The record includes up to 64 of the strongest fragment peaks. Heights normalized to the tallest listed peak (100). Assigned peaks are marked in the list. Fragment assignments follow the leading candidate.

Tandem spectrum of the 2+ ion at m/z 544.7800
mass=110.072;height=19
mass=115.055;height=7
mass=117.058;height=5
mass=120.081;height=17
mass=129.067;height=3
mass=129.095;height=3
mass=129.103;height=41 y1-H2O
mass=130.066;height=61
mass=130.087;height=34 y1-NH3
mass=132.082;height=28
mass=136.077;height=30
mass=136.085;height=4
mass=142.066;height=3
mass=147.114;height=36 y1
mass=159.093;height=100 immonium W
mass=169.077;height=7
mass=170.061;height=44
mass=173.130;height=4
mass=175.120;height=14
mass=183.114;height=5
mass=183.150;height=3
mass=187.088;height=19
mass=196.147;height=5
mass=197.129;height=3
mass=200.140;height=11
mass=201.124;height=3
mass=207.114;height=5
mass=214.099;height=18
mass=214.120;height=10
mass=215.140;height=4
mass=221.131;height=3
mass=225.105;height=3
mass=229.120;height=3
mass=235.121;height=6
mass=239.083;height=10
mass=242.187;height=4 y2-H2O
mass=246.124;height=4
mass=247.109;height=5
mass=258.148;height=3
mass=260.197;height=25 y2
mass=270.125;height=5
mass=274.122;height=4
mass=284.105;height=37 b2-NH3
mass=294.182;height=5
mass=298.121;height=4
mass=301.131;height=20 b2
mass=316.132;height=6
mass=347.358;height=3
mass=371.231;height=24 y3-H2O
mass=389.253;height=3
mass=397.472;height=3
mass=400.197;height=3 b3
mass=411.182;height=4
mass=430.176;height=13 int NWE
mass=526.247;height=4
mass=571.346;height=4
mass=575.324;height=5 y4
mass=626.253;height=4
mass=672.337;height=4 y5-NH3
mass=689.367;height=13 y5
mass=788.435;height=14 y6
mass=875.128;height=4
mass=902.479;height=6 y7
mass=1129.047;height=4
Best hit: WNVNWEIK
ID confidence: secure
Other contenders: -
PTMs: none
Calculated mass: 1087.5451 Da
Mass error: +0.3 ppm
Backbone bonds with an ion: 6 of 7
From protein: Fermitin family homolog 2 (FERMT2, Q96AC1)
Protein positions: 615-622
Stretches of unproven order: W5-E6

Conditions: The biological source of the sample is Homo sapiens. Peptides were fragmented with HCD.